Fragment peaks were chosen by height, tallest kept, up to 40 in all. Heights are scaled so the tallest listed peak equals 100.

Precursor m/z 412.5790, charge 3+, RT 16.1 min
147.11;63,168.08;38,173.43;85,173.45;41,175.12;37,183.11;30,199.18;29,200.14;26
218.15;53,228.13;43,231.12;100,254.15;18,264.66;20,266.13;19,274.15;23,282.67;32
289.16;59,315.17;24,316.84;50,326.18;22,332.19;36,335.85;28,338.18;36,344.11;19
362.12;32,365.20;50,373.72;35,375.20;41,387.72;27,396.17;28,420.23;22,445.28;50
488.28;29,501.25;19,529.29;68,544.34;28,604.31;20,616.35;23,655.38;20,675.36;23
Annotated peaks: 147.11 = y(1) +K; 218.15 = y(2) +A; 332.19 = y(3) +N; 445.28 = y(4) +L; 544.34 = y(5) +V; 282.67 = b(5)(2+); 200.14 = y(2)-18; 655.38 = y(6)-17; 168.08 = b(2)-18; 274.15 = b(5)-17(2+); 675.36 = b(6)-17; 338.18 = b(6)-17(2+); 387.72 = b(7)-17(2+)
Best hit: QGIKHQVLNAK [confident]
Modifications: none; Elemental formula: C54H94N18O15; Matched intensity: 32%; Backbone bonds with an ion: 6 of 10; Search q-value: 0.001; Neutral mass: 1234.715 Da; Residues the ladder does not order: Q1-H5

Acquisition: Derived from Clostridioides difficile 630. Recorded for this sample: strain: 630; material: cell lysate; extract: RNA-bait pull-down eluate (streptavidin beads). Proteolysis: trypsin. Recorded with HCD fragmentation (instrument: Orbitrap Fusion).